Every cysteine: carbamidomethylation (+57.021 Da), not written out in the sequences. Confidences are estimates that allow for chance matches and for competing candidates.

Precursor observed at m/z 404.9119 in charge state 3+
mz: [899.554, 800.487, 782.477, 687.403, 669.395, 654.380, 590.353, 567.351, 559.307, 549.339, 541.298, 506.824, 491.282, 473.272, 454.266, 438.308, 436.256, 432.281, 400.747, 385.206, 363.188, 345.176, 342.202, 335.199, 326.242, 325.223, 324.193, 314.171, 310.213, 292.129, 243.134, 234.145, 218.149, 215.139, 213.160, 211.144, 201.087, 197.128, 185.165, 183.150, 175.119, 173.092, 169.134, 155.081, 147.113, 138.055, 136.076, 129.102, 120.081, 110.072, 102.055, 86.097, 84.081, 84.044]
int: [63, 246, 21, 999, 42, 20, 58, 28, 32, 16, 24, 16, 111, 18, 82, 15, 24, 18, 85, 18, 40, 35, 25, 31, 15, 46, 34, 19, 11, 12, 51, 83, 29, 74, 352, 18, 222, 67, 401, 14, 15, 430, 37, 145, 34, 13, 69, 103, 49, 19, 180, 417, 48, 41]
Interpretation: AEIVLPVKESK
How sure: near certain
PTMs: none
Chemical formula: C55H97N13O17
Backbone bonds with an ion: 9 of 10
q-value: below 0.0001
Protein: Myosin class II heavy chain (SMACR_05260, A0A8S8ZPH4)
Location: 675-685
Organism: Sordaria macrospora
Neutral mass: 1211.714 Da
Order taken from the database: A1-E2
Fragment ions: 147.11 is y1, 234.15 is y2, 363.19 is y3, 491.28 is y4, 590.35 is y5, 687.40 is y6, 800.49 is y7, 400.75 is y7^2, 899.55 is y8, 506.82 is y9^2, 201.09 is b2, 314.17 is b3, 129.10 is y1-18, 345.18 is y3-18, 473.27 is y4-18, 669.40 is y6-18, 335.20 is y6-18^2, 782.48 is y7-18, 173.09 is a2, 169.13 is internal PV-28, 183.15 is internal LP-28, 185.17 is internal IV-28, 197.13 is internal PV, 211.14 is internal LP, 213.16 is internal IV, 215.14 is internal EI-28, 243.13 is internal EI, 310.21 is internal VLP, 324.19 is internal EIV-18, 325.22 is internal PVK, 326.24 is internal IVL, 342.20 is internal EIV, 438.31 is internal LPVK, 454.27 is internal PVKE, 541.30 is internal PVKES, 84.04 is imm E-18, 84.08 is imm K-17, 86.10 is imm L/I, 102.06 is imm E

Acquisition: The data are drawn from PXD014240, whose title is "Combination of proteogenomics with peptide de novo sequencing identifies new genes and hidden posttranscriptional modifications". In terms of species, the sample is from Sordaria macrospora. The protease used was trypsin.